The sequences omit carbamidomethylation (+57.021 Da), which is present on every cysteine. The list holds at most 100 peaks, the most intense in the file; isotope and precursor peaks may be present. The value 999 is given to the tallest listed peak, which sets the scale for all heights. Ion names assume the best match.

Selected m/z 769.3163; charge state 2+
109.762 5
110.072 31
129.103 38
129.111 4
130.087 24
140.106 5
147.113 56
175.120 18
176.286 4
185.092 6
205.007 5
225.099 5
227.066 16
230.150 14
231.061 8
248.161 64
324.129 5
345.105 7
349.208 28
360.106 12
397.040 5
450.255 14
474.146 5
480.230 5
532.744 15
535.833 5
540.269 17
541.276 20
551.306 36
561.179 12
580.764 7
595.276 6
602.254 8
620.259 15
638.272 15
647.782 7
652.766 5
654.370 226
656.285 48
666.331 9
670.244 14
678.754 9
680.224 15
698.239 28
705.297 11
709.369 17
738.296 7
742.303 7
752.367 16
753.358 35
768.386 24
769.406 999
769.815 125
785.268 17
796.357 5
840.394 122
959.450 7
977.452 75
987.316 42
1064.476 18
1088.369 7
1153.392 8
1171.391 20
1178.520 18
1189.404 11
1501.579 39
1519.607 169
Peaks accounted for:
mz,ion
147.113,y1+ +K
248.161,y2+ +T
349.208,y3+ +T
450.255,y4+ +T
551.306,y5+ +T
666.331,y6+ +D
753.358,y7+ +S
840.394,y8+ +S
977.452,y9+ +H
1064.476,y10+ +S
532.744,y10++
1178.520,y11+ +N
360.106,b3+ +[Acetyl]-SDD
474.146,b4+ +N
561.179,b5+ +S
698.239,b6+ +H
785.268,b7+ +S
987.316,b9+ +SD
1088.369,b10+ +T
1189.404,b11+ +T
129.103,y1-H2O+
130.087,y1-NH3+
230.150,y2-H2O+
959.450,y9-H2O+
480.230,y9-H2O++
580.764,y11-H2O++
638.272,y12-H2O++
227.066,b2-H2O+
680.224,b6-H2O+
1171.391,b11-H2O+
670.244,a6+
225.099,int SH
231.061,int DD
345.105,int DDN
110.072,imm. H
Call: [Acetyl]-SDDNSHSSDTTTTK
Certainty: 0.99
Modified residues: acetylation on the N-terminus; Molecular formula: C58H92N18O31; Calculated mass: 1536.6176 Da; Precursor error: +0.3 ppm; Matched intensity: 31%; Bond coverage: 11 of 13; Residues the ladder does not order: S1-D3

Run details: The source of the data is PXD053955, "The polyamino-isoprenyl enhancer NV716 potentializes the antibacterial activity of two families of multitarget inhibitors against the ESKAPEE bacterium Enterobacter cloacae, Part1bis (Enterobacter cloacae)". Sample origin: Enterobacter cloacae. Experimental condition: strain: ATCC 23355; material: cell lysate; extract: streptavidin enrichment of click-labelled proteins. Cleavage enzyme: trypsin. The instrument used was Q Exactive Plus. The peak lists were processed by MaxQuant, which moves fragments of known charge to their 1+ m/z.